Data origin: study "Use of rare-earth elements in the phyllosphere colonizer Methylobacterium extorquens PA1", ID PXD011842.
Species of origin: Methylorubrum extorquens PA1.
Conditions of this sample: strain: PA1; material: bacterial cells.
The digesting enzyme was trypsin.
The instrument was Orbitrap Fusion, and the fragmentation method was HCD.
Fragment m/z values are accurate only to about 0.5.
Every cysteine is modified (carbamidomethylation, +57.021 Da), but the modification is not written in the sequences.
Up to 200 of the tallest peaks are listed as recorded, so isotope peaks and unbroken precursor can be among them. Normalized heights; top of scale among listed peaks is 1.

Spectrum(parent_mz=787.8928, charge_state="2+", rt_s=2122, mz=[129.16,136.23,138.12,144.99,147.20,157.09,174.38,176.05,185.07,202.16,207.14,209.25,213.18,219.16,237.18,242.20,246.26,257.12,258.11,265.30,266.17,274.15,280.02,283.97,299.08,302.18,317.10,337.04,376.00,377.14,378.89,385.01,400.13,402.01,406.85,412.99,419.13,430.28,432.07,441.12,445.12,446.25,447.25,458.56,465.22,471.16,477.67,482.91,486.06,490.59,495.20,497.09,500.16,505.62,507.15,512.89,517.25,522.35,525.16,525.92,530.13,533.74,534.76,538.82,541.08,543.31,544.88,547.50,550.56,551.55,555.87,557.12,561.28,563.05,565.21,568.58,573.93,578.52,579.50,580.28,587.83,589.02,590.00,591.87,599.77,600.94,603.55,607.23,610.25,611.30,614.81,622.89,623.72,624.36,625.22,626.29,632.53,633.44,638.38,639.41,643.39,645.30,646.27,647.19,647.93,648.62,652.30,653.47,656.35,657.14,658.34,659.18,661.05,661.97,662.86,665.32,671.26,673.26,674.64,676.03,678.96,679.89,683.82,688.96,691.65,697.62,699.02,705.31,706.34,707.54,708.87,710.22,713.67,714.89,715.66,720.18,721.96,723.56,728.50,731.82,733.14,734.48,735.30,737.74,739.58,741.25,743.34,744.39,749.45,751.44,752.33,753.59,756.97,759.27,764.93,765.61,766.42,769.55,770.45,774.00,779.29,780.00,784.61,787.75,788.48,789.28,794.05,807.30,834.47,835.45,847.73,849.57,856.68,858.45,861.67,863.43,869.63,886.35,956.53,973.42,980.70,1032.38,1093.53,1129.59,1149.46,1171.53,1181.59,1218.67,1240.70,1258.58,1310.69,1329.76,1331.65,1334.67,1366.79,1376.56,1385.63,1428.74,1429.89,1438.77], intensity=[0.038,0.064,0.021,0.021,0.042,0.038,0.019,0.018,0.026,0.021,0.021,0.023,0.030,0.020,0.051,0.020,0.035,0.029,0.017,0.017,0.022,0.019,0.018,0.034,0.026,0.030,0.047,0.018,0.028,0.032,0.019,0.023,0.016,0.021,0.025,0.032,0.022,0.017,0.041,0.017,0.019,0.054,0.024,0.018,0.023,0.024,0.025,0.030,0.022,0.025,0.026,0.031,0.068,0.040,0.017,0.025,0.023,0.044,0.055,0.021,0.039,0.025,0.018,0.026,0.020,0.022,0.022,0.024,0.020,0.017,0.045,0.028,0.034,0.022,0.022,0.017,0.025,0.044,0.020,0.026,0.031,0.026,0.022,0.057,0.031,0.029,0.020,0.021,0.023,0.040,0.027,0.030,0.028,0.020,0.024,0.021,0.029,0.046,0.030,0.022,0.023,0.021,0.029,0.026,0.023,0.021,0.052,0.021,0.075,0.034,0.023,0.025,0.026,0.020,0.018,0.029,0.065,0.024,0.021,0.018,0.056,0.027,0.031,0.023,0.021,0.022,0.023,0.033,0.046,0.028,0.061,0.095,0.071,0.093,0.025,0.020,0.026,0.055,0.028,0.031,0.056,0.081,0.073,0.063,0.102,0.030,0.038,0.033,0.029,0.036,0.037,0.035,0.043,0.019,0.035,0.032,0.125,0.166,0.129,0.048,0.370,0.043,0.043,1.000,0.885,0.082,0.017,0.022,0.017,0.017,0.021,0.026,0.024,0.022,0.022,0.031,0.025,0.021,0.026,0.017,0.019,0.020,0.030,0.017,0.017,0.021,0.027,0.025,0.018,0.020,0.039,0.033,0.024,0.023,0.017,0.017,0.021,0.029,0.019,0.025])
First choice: (carb)-LTSQADARQDEAVK
Reliability: weak, 60%
What each peak is: [(147.20, "y1+"), (246.26, "y2+"), (446.25, "y4+"), (561.28, "y5+"), (157.09, "b1+"), (886.35, "b8+"), (1129.59, "b10+"), (1258.58, "b11+"), (1329.76, "b12+"), (1428.74, "b13+"), (671.26, "y6-H2O+"), (779.29, "precursor-H2O++"), (1429.89, "b13+ isotope")]